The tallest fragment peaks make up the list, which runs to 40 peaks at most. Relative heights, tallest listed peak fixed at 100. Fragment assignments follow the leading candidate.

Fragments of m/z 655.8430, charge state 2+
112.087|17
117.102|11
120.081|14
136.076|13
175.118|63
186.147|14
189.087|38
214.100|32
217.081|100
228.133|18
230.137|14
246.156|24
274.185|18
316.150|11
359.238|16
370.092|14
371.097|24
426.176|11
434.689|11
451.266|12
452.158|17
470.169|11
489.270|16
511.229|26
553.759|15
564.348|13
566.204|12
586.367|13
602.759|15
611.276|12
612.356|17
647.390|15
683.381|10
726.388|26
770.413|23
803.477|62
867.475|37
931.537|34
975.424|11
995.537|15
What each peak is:
- y1 +R, 175.118
- y3 +YL, 451.266
- y4 +L, 564.348
- y7 +GVM[Oxidation], 867.475
- y8 +Q, 995.537
- b2 +SE, 217.081
- b3 +V, 316.150
- y5-64, 647.390
- y7-64, 803.477
- y8-64, 931.537
- a2, 189.087
- imm. R-17, 112.087
- imm. Y, 136.076
Proposed peptide: SEVQGVM[Oxidation]LYLR (almost certain)
PTMs: oxidation on M7
Elemental formula: C57H95N15O18S
Intensity explained: 49%
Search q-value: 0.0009
Stretches of unproven order: S1-E2, G5-M7, Y9-L10

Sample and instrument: Digestion: trypsin. Instrument and fragmentation method: Q Exactive, HCD.